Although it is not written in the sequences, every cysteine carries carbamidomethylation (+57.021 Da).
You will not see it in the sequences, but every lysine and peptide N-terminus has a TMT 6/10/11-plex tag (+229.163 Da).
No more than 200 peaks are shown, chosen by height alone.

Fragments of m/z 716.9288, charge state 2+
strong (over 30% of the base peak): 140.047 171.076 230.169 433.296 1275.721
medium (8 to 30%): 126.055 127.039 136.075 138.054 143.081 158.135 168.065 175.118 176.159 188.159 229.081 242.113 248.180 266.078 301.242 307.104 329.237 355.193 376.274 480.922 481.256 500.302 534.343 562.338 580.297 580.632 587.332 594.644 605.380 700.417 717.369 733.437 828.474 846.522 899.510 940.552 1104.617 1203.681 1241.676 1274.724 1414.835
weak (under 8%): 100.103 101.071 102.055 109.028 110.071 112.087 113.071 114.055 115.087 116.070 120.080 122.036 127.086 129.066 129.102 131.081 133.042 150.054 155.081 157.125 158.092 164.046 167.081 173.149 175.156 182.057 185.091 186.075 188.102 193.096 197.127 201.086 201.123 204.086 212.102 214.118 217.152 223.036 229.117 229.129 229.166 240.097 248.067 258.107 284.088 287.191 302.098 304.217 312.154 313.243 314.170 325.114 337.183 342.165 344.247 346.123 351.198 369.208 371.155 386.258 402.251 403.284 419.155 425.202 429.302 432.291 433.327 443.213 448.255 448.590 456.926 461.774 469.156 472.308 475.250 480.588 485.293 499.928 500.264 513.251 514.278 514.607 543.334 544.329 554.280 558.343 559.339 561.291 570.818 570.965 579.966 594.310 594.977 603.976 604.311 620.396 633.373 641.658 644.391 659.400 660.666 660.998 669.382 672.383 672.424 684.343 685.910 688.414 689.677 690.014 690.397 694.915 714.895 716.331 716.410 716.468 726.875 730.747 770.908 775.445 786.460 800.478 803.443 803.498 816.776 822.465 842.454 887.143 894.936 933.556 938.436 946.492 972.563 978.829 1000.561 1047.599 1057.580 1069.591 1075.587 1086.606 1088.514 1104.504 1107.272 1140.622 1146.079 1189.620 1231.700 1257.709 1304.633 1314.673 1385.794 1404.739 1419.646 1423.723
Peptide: VGNSLQATGK
Conf.: firm
Close rivals: none in contention
PTMs: only the fixed ones; Calculated monoisotopic mass: 1431.8451 Da; Intensity explained: 33%; Cleavages seen: 9 of 9; Source protein: Uncharacterized protein (NEMVEDRAFT_v1g240030, A7RQV5); Observed mass: 1431.843 Da; Order not shown by the fragments: none
Identified fragments: 101.071 [imm. Q]; 230.169 [intact tag]; 301.242 [a1+]; 329.237 [b1+]; 376.274 [y1+]; 386.258 [b2+]; 433.296 [y2+]; 472.308 [a3+]; 500.302 [b3+]; 534.343 [y3+]; 559.339 [a4+]; 587.332 [b4+]; 605.380 [y4+]; 672.424 [a5+]; 700.417 [b5+]; 733.437 [y5+]; 800.478 [a6+]; 828.474 [b6+]; 846.522 [y6+]; 899.510 [b7+]; 933.556 [y7+]; 972.563 [a8+]; 1000.561 [b8+]; 1047.599 [y8+]; 1057.580 [b9+]; 1086.606 [y9-H2O+]; 1104.617 [y9+]

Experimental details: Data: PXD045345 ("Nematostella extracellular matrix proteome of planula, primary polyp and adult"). The material is from Nematostella vectensis. Experimental condition: material: decellularized mesoglea (extracellular matrix). Digestion: trypsin. Source instrument: Q Exactive.